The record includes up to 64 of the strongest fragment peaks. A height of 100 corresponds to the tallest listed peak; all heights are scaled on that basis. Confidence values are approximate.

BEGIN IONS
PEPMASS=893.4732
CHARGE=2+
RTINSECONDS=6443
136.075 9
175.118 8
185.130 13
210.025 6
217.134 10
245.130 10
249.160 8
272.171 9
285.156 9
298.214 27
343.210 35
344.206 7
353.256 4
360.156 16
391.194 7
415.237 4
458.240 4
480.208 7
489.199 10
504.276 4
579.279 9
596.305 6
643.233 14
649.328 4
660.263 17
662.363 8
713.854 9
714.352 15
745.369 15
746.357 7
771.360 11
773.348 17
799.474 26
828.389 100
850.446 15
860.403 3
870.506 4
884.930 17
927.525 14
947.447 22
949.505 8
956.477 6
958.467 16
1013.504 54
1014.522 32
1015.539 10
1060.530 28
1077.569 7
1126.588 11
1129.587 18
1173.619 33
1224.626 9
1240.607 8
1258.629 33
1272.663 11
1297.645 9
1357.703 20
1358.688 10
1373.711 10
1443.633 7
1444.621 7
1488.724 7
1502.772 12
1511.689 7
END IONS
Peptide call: LALMVEDSGAPVVLSER
Conf.: secure
Calculated mass: 1784.9342 Da | Mass error: -1.3 ppm | Matched intensity: 23% | Cleavages seen: 11 of 16 | Observed mass: 1784.932 Da
Identified fragments: 175.118 = y1, 391.194 = y3, 504.276 = y4, 799.474 = y7, 870.506 = y8, 927.525 = y9, 1129.587 = y11, 1258.629 = y12, 1357.703 = y13, 1488.724 = y14, 185.130 = b2, 298.214 = b3, 1240.607 = y12-H2O, 360.156 = internal MVE, 415.237 = internal ALMV

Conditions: enzyme=trypsin. MS instrument: Q Exactive.